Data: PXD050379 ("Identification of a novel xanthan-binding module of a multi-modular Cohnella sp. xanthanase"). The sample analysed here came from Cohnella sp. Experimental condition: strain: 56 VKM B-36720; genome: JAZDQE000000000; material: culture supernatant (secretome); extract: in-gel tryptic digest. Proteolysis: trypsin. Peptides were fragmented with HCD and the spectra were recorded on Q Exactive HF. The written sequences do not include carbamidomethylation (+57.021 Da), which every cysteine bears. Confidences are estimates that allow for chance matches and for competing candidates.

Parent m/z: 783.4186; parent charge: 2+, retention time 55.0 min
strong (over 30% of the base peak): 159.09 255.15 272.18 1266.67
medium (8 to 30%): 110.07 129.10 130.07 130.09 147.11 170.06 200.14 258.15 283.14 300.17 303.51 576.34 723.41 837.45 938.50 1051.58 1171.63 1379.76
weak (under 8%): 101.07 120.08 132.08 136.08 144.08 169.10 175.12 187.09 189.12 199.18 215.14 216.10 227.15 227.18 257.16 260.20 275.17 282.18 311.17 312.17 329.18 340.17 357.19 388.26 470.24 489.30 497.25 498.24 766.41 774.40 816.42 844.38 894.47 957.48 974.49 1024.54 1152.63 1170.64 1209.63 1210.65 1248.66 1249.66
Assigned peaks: 147.11 [y1], 275.17 [y2], 388.26 [y3], 489.30 [y4], 576.34 [y5], 723.41 [y6], 837.45 [y7], 938.50 [y8], 1051.58 [y9], 1152.63 [y10], 1266.67 [y12], 1379.76 [y13], 300.17 [b2], 357.19 [b3], 129.10 [y1-18], 130.09 [y1-17], 257.16 [y2-18], 258.15 [y2-17], 1248.66 [y12-18], 497.25 [b5-18], 272.18 [a2], 215.14 [int TL], 216.10 [int TN], 311.17 [int LTN-18], 329.18 [int LTN], 101.07 [immonium Q], 120.08 [immonium F], 159.09 [immonium W], 1249.66 [y12-18 M+1]
Assignment: WLGGTLTNFSTIQK
Estimated probability: 0.90
Modified residues: none
Calculated monoisotopic mass: 1564.8249 Da
Share of listed intensity explained: 61%
Cleavages seen: 13 of 13
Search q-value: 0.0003
Stretches of unproven order: none